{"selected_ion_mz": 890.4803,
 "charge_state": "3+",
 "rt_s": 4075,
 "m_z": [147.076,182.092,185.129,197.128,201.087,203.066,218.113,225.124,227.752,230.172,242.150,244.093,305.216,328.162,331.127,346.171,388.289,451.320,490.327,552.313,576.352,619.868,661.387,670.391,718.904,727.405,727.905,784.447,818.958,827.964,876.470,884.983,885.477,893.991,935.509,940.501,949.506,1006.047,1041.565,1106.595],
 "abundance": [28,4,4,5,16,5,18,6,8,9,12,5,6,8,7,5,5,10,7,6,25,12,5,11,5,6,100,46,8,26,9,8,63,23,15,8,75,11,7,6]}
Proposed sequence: [+304.2071]-K[+304.2071]LEGDSTDLSDQIAELQAQ, 99%
Mods: a TMTpro tag on the N-terminus and a TMTpro tag on K1
Monoisotopic mass: 2668.4052 Da
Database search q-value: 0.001
Precursor neutral mass: 2668.419 Da
Peak labels: 147.076 [y1], 185.129 [int. IA], 201.087 [y2-NH3], 203.066 [int. DS], 218.113 [y2], 242.150 [int. QI], 244.093 [int. DQ], 305.216 [tag ion], 328.162 [y3-H2O], 331.127 [int. SDQ], 346.171 [y3], 490.327 [b3 2+], 576.352 [b5 2+], 619.868 [b6 2+], 661.387 [b7-H2O 2+], 670.391 [b7 2+], 718.904 [b8-H2O 2+], 727.905 [b8 2+], 784.447 [b9 2+], 818.958 [b10-H2O 2+], 827.964 [b10 2+], 876.470 [b11-H2O 2+], 885.477 [b11 2+], 940.501 [b12-H2O 2+], 949.506 [b12 2+], 1006.047 [b13 2+], 1041.565 [b14 2+]

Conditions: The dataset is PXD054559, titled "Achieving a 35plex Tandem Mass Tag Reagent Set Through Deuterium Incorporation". In terms of species, the sample is from Homo sapiens. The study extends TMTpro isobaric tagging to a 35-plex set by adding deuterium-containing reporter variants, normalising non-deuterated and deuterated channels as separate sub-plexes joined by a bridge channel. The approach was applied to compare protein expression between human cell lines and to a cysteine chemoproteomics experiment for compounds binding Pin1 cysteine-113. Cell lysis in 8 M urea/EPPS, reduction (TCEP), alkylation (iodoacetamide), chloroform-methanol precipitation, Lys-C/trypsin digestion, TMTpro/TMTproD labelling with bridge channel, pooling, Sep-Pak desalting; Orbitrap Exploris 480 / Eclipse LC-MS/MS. Sample conditions: material: cells. The digestion used trypsin. The data were collected using HCD fragmentation.